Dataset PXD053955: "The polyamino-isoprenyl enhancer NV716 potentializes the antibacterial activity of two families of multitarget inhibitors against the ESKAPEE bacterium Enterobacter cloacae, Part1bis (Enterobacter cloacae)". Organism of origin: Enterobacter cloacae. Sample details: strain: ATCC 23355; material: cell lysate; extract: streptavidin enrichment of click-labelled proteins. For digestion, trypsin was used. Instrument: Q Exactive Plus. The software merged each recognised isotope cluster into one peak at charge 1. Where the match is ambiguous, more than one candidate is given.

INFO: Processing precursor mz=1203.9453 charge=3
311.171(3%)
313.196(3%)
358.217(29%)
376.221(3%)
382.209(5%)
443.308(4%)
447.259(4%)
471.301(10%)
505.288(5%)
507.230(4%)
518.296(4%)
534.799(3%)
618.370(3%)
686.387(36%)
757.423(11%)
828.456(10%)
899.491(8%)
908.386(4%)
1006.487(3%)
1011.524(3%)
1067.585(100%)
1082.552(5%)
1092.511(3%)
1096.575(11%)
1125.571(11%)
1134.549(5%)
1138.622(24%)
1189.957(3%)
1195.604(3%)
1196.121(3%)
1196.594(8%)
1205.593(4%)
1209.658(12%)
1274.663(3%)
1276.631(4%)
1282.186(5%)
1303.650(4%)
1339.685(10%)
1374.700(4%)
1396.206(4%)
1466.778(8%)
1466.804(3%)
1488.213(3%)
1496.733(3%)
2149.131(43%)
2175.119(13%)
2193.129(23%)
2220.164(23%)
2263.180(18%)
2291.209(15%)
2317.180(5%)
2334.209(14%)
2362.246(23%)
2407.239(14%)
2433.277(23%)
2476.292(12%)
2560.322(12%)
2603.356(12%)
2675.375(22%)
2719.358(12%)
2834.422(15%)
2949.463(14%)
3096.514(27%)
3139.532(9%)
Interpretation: LIMIFDSADGAAAAAPAQEEK(carb)KEAAPAAAAPAAAASAK - 75%; alternatively LIMIFDSADGAAAAAPAQEEKK(carb)EAAPAAAAPAAAASAK - 10%
Positional isomers that this scan does not fully resolve.
Organism: Enterobacter cloacae | Measured neutral mass: 3608.814 Da
Ion assignments (top candidate): 376.221 = y4 | 447.259 = y5 | 518.296 = y6 | 686.387 = y8 | 757.423 = y9 | 828.456 = y10 | 899.491 = y11 | 1067.585 = y13 | 1138.622 = y14 | 1209.658 = y15 | 1466.804 = y17 | 1096.575 = y23 2+ | 2263.180 = y24 | 2334.209 = y25 | 2476.292 = y27 | 2719.358 = y30 | 1496.733 = y33 2+ | 3139.532 = y34 | 358.217 = b3 | 471.301 = b4 | 618.370 = b5 | 1006.487 = b9 | 1134.549 = b11 | 1205.593 = b12 | 1276.631 = b13 | 2175.119 = y23-NH3 | 2317.180 = y25-NH3 | 1488.213 = y33-NH3 2+ | 443.308 = a4 | 311.171 = AAAP internal | 382.209 = PAAAA internal | 505.288 = IMIF internal | 507.230 = MIFD internal